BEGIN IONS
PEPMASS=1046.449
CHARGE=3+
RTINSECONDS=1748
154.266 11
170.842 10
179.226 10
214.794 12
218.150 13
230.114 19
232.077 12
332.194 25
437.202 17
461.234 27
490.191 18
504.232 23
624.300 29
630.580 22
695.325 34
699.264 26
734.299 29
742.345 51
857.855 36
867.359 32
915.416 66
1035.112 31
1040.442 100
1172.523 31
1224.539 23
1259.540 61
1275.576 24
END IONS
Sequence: QENSEGAQEHQYTFTQSEQGYAYENAK (0.90)
PTMs: none
Elemental formula: C133H189N37O52
Theoretical neutral mass: 3136.3282 Da
Intensity explained: 61%
Bond coverage: 9 of 26
Measured neutral mass: 3136.325 Da
Peak identities: 218.150 is y(2), 230.114 is a(2), 332.194 is y(3), 461.234 is y(4), 624.300 is y(5), 695.325 is y(6), 699.264 is b(7)-NH3, 867.359 is b(15)-NH3++, 915.416 is y(8), 1040.442 is prec-H2O+++, 1172.523 is y(10), 1259.540 is y(11), 1275.576 is y(22)++

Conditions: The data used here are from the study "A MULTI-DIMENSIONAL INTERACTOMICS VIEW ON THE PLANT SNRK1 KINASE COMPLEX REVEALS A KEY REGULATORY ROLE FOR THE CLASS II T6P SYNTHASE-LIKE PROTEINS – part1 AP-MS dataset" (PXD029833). Sampled organism(s): Arabidopsis thaliana. Cleavage enzyme: trypsin.